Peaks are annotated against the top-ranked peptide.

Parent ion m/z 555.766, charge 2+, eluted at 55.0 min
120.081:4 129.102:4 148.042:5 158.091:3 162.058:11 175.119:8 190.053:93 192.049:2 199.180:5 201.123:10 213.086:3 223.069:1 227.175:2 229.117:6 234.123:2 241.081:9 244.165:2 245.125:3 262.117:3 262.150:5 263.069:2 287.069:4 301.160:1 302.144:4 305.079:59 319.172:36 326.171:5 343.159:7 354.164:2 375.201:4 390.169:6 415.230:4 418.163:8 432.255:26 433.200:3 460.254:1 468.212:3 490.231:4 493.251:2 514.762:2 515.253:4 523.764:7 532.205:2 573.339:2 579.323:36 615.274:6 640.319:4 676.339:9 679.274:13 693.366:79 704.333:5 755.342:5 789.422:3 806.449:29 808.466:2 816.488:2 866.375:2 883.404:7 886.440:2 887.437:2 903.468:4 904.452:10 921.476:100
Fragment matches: 175.119 y(1); 262.150 y(2); 319.172 y(3); 432.255 y(4); 579.323 y(5); 693.366 y(6); 806.449 y(7); 921.476 y(8); 190.053 b(1); 305.079 b(2); 418.163 b(3); 532.205 b(4); 679.274 b(5); 158.091 y(1)-NH3; 245.125 y(2)-NH3; 301.160 y(3)-H2O; 302.144 y(3)-NH3; 415.230 y(4)-NH3; 676.339 y(6)-NH3; 789.422 y(7)-NH3; 903.468 y(8)-H2O; 904.452 y(8)-NH3; 241.081 b(2)-CH4SO; 287.069 b(2)-H2O; 354.164 b(3)-CH4SO; 615.274 b(5)-CH4SO; 162.058 a(1); 390.169 a(3); 523.764 p-CH4SO^2; 201.123 internal DL-CO; 229.117 internal DL; 234.123 internal NF-CO; 262.117 internal NF; 343.159 internal DLN; 375.201 internal LNF; 490.231 internal DLNF; 120.081 Imm-F
Candidate: (ac)-M(ox)DLNFLGSR, probability 99%
PTMs: acetylation on the N-terminus and oxidation on M1
Chemical formula: C47H75N13O16S
Explained intensity: 89%
Bond coverage: 8 of 8
From protein: E3 ubiquitin-protein ligase MGRN1 (MGRN1, O60291)
Location: 58-66
Residues the ladder does not order: none

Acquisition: Species sampled: Homo sapiens. The data were collected using HCD fragmentation.